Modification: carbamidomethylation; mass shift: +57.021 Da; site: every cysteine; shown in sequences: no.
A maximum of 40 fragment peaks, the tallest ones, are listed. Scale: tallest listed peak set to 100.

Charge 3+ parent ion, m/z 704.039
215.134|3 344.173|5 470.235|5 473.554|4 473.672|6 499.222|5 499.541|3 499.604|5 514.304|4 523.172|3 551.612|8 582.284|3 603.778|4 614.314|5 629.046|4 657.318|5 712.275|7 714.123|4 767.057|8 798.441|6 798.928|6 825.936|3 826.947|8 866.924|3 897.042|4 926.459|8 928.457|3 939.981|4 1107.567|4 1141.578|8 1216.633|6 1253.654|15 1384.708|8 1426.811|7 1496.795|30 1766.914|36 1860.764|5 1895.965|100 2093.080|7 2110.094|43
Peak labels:
- 926.459: y(8)
- 1141.578: y(10)
- 1496.795: y(13)
- 798.441: y(14)^2
- 826.947: y(15)^2
- 1766.914: y(16)
- 1895.965: y(17)
- 614.314: b(6)
- 939.981: y(17)-NH3^2
- 2110.094: precursor
Call: TLENGVLELSKPLGEEEPR
Posterior probability: 0.90
Modifications: none
Elemental formula: C91H152N24O33
Theoretical neutral mass: 2109.0954 Da
Intensity explained: 61%
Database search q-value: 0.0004
Protein: Nestin (Nes, Q6P5H2)
Residues: 597-615
Species: Mus musculus
Observed mass: 2109.095 Da
Order taken from the database: T1-L2, L7-L9, S10-K11, P12-R19

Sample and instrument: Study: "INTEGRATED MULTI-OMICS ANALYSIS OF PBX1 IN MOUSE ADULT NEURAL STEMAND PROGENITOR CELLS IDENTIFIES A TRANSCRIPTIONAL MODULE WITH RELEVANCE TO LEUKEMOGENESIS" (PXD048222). Material from Mus musculus was analysed. Proteolysis: trypsin. Recorded on timsTOF Pro 2. Fragment m/z values are singly charged equivalents where a charge could be assigned, and as recorded otherwise.